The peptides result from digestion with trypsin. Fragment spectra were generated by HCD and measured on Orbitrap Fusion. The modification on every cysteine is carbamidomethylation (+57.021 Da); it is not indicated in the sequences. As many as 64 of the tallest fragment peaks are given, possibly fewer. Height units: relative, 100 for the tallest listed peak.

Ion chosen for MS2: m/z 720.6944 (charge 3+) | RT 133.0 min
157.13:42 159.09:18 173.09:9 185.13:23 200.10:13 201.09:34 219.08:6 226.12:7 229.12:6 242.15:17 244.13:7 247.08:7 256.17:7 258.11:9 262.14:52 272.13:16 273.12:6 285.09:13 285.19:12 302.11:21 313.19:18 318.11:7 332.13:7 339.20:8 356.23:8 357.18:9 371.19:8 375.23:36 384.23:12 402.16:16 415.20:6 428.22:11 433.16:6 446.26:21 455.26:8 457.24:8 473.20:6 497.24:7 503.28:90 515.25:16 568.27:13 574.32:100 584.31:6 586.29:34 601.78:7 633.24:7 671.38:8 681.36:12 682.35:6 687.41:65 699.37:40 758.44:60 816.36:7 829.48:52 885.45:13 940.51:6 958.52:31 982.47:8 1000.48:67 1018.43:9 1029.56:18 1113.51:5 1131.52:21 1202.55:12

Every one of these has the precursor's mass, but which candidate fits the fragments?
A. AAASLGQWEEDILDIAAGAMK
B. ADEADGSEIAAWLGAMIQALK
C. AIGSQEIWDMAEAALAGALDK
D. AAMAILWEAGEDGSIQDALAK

Option C, AIGSQEIWDMAEAALAGALDK. Matching the b and y ions to the spectrum gives 0 for A, 0 for B, 19 for C and 1 for D.

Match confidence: near certain
Fragment assignments: a2 (157.13), imm W (159.09), internal-AE-CO (173.09), b2 (185.13), internal-AGA (200.10), internal-AE (201.09), internal-DM-CO (219.08), internal-LD (229.12), b3 (242.15), y2-H2O (244.13), internal-DM (247.08), internal-AAL (256.17), internal-QE (258.11), y2 (262.14), internal-AEA (272.13), internal-GSQ (273.12), internal-WD (302.11), internal-ALAG (313.19), internal-DMA (318.11), internal-MAE (332.13), internal-GALD (357.18), internal-QEI (371.19), y3 (375.23), internal-GSQE (402.16), internal-IWD (415.20), internal-WDM (433.16), y4 (446.26), b5 (457.24), y5 (503.28), b6-H2O (568.27), y6 (574.32), b6 (586.29), a7 (671.38), b7-H2O (681.36), y7 (687.41), b7 (699.37), y8 (758.44), y9 (829.48), b8 (885.45), y10-H2O (940.51), y10 (958.52), b9-H2O (982.47), b9 (1000.48), y11 (1029.56), b10-H2O (1113.51), b10 (1131.52), b11 (1202.55)